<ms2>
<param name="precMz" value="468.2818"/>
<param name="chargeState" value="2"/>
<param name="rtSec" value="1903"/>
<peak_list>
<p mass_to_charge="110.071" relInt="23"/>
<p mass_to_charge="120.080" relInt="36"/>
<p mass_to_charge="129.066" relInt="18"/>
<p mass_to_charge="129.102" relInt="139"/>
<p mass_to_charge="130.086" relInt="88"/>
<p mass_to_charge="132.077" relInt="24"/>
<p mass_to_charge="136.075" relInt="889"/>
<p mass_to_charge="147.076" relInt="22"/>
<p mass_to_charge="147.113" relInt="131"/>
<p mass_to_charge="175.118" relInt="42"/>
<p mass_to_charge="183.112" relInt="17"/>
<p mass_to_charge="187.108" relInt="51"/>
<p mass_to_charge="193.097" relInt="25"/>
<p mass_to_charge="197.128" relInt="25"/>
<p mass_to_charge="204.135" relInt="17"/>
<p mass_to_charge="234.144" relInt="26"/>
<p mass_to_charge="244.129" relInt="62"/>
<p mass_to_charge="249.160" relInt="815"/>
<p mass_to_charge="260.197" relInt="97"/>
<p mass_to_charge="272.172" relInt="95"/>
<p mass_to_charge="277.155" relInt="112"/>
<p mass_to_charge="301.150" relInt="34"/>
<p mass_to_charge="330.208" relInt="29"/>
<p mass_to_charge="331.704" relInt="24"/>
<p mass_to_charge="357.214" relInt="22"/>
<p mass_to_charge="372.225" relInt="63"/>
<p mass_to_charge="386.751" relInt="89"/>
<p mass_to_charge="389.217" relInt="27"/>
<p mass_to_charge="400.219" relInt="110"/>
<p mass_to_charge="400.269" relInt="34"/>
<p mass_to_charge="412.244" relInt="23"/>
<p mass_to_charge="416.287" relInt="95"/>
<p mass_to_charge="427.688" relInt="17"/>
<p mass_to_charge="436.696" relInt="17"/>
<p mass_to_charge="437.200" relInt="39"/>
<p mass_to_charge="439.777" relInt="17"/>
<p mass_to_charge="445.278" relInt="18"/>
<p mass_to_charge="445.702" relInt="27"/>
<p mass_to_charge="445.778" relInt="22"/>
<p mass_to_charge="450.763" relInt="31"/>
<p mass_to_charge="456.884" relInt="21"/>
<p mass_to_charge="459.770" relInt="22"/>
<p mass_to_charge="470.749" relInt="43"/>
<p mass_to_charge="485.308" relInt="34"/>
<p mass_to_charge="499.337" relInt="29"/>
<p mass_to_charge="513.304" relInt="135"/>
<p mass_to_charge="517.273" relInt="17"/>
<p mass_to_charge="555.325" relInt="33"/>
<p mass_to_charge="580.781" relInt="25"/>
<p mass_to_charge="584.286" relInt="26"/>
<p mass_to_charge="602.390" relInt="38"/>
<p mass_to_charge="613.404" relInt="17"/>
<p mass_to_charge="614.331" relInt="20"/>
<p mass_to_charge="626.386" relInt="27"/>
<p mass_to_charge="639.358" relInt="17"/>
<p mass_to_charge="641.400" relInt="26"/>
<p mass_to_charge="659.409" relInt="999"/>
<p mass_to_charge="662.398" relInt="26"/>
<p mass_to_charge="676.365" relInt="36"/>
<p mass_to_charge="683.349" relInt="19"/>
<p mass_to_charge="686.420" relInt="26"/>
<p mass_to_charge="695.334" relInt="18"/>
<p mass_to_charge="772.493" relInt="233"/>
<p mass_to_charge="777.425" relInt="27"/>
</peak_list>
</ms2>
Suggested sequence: YLGK(cm)GVLK [0.75]; alternatively none of these [0.25]
Assigned peaks: {"129.10": "y1-H2O", "130.09": "y1-NH3", "136.08": "imm. Y", "147.11": "y1", "244.13": "int. GK(cm)", "249.16": "a2", "260.20": "y2", "277.16": "b2", "301.15": "int. GK(cm)G", "330.21": "y6++", "357.21": "int. LGK(cm)", "386.75": "y7++", "400.22": "int. GK(cm)GV", "416.29": "y4", "459.77": "p-NH3++", "602.39": "y5", "659.41": "y6", "676.37": "b6", "772.49": "y7"}

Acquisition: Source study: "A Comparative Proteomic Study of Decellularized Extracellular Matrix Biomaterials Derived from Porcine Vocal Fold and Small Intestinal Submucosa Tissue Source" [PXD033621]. Organism(s): Sus scrofa. Conditions of this sample: material: vocal fold; treatment: native (not decellularized). The protein sample was treated with trypsin for digestion. MS/MS acquired on Orbitrap Fusion.